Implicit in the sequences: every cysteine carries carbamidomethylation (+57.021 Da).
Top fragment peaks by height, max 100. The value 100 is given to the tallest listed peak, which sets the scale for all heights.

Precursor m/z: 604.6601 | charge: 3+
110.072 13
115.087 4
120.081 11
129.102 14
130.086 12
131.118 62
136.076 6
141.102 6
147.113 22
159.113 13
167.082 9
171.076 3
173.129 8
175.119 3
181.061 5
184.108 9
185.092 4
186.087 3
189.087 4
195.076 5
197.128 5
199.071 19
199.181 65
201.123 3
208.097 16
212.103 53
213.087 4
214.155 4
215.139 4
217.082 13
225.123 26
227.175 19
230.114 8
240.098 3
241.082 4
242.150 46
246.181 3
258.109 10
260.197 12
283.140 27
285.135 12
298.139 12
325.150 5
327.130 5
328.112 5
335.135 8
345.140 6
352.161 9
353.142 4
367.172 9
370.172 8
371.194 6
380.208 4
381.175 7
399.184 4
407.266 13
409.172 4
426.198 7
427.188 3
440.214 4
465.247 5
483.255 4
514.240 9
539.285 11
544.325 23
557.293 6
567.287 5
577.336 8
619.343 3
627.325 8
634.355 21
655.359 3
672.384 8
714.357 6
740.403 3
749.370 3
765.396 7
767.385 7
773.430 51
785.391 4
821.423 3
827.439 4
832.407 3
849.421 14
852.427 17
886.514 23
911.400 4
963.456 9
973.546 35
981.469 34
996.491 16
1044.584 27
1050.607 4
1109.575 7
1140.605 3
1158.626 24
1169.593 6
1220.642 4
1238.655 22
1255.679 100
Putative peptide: LQESVPNASITQHFLK
Match confidence: 0.99
Other contenders: n/a
Molecular formula: C81H130N22O25 | Bond coverage: 13 of 15 | Precursor neutral mass: 1810.958 Da | Residues whose order the peaks leave open: L1-Q2, S4-V5
Explained peaks:
y11	1255.679
int PN	212.103
y6	773.430
b2	242.150
y8	973.546
y9	1044.584
int PNA	283.140
b2-NH3	225.123
y10	1158.626
y7	886.514
y4	544.325
y1	147.113
y11-NH3	1238.655
int ES-H2O	199.071
y1-H2O	129.102
immonium H	110.072
y3	407.266
int ES	217.082
y1-NH3	130.086
y2	260.197
int HF	285.135
b5-H2O	539.285
immonium F	120.081
int QE	258.109
int PN-CO	184.108
int TQH	367.172
int TQHF	514.240
int TQ	230.114
int PNAS	370.172
y5	672.384
int SI-CO	173.129
b3	371.194
b5	557.293
int QES	345.140
int QES-H2O	327.130
int VP	197.128
int IT	215.139
int ES-CO	189.087
a2	214.155
int PNASI	483.255
b4-H2O	440.214
int QE-H2O	240.098
y5-NH3	655.359
int SI	201.123
y11-H2O++	619.343
b8-H2O	821.423
int NA	186.087

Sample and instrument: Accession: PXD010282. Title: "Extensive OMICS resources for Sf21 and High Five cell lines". Organisms in this study: Spodoptera frugiperda and Trichoplusia ni. Experimental condition: strain: Sf21; material: cells; extract: tryptic peptides, high pH reversed-phase prefractionated; method: MaxQuant Andromeda peak list, HCD FTMS. Digested with trypsin. Note that fragments of known charge are reported as if singly charged.